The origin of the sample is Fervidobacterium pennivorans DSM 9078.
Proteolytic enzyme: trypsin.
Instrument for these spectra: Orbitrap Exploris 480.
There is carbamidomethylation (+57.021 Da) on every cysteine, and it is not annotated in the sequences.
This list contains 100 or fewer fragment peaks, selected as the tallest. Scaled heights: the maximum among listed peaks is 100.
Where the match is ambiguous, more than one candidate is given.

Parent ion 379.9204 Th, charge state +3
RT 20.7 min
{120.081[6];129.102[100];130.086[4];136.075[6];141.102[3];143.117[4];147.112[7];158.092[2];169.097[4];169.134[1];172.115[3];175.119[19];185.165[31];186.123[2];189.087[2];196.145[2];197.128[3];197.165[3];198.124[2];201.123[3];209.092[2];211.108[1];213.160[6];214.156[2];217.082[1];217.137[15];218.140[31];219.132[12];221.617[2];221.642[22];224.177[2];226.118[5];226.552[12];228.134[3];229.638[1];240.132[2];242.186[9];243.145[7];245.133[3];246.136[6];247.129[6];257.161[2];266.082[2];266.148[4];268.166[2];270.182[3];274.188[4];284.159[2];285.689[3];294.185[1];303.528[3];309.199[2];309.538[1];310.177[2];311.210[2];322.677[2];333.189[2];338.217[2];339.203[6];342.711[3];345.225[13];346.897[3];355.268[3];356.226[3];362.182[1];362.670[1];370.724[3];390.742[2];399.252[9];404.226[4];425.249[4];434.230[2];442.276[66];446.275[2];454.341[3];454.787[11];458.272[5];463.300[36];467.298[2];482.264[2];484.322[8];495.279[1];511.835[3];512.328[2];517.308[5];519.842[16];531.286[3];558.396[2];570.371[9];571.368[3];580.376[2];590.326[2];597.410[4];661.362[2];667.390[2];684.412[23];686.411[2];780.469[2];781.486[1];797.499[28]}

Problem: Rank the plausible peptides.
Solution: VLKLNKPAVR [very strong, 99%]

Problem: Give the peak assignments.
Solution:
| m/z | ion |
|---|---|
| 141.102 | int. PA-CO |
| 158.092 | y1-NH3 |
| 169.097 | int. PA |
| 175.119 | y1 |
| 185.165 | a2 |
| 213.160 | b2 |
| 221.642 | y4++ |
| 228.134 | int. LN |
| 242.186 | int. LK |
| 243.145 | int. NK |
| 257.161 | y2-NH3 |
| 268.166 | int. PAV |
| 274.188 | y2 |
| 285.689 | y5++ |
| 342.711 | y6++ |
| 345.225 | y3 |
| 346.897 | y9+++ |
| 355.268 | int. LKL |
| 356.226 | int. KLN |
| 390.742 | y7-NH3++ |
| 399.252 | y7++ |
| 425.249 | y4-NH3 |
| 442.276 | y4 |
| 454.341 | b4 |
| 454.787 | y8-NH3++ |
| 463.300 | y8++ |
| 484.322 | int. KLNK |
| 519.842 | y9++ |
| 570.371 | y5 |
| 667.390 | y6-NH3 |
| 684.412 | y6 |
| 780.469 | y7-NH3 |
| 797.499 | y7 |